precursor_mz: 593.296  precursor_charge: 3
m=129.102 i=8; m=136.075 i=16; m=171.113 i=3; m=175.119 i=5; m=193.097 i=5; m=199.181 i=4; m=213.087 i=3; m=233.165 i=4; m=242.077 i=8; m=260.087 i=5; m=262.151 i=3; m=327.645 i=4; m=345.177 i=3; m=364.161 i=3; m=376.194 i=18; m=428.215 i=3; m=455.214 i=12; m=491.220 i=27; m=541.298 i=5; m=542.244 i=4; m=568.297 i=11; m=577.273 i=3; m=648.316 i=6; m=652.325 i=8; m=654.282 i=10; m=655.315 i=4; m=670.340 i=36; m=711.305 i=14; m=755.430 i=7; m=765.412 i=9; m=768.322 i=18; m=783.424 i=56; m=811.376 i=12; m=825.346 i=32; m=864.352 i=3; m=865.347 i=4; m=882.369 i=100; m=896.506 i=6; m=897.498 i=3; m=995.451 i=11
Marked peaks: 175.119 is y1 +R, 262.151 is y2 +S, 376.194 is y3 +N, 491.220 is y4 +D, 654.282 is y5 +Y, 327.645 is y5^2, 711.305 is y6 +G, 768.322 is y7 +G, 825.346 is y8 +G, 882.369 is y9 +G, 995.451 is y10 +I, 428.215 is b4, 541.298 is b5 +L, 670.340 is b6 +E, 783.424 is b7 +I, 896.506 is b8 +I, 864.352 is y9-18, 865.347 is y9-17, 652.325 is b6-18, 765.412 is b7-18, 755.430 is a7, 171.113 is internal IG, 213.087 is internal PD, 455.214 is internal PDLE, 568.297 is internal PDLEI, 136.075 is Y immonium
Matches:
  KSPDLEIIGGGGYDNSR - almost certain, 99%
PTMs: none; Share of listed intensity explained: 86%; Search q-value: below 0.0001; Protein match: Multifunctional fusion protein (A0A7M7LJ07); Protein positions: 413-429; Precursor neutral mass: 1776.866 Da

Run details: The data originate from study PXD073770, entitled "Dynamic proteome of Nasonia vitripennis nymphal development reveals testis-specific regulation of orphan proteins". Derived from Nasonia vitripennis. The digest was prepared with trypsin. The peptides were measured on Q Exactive HF.